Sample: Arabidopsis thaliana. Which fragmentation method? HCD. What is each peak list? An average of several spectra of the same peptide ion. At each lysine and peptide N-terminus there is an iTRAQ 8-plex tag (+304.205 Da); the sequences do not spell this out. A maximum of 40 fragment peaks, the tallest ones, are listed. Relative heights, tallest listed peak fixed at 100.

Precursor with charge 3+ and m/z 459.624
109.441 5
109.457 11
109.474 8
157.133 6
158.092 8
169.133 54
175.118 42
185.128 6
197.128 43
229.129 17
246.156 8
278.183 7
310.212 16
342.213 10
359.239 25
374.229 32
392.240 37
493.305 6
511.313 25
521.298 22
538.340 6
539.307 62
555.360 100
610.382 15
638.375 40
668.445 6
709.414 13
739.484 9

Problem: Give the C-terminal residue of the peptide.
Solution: Arginine [R].

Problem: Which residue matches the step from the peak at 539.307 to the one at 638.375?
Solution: They sit 99.068 apart, and that matches valine (V) (residue mass 99.068).

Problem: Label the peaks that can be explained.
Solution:
157.133 internal AL-CO
158.092 y1-NH3
169.133 internal PV-CO
175.118 y1
185.128 internal AL
197.128 internal PV
229.129 y2-NH3
246.156 y2
278.183 y5^2
310.212 internal LPV
342.213 y3-NH3
359.239 y3
392.240 b1
493.305 y9^2
511.313 a2
521.298 b2-H2O
538.340 y5-NH3
539.307 b2
555.360 y5
610.382 a3
638.375 b3
668.445 y6
709.414 b4
739.484 y7

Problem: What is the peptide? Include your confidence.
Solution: SFVALPVIAR [99%]

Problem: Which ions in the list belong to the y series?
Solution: y1, y2, y3, y5, y6, y7 and y9.

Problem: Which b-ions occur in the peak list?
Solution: b1, b2, b3 and b4.

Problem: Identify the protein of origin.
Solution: Small ribosomal subunit protein uS17c (RPS17, P16180), residues 117 to 126.

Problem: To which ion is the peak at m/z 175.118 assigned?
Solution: The ion y1 accounts for m/z 175.118: the last residue (R), charge 1+.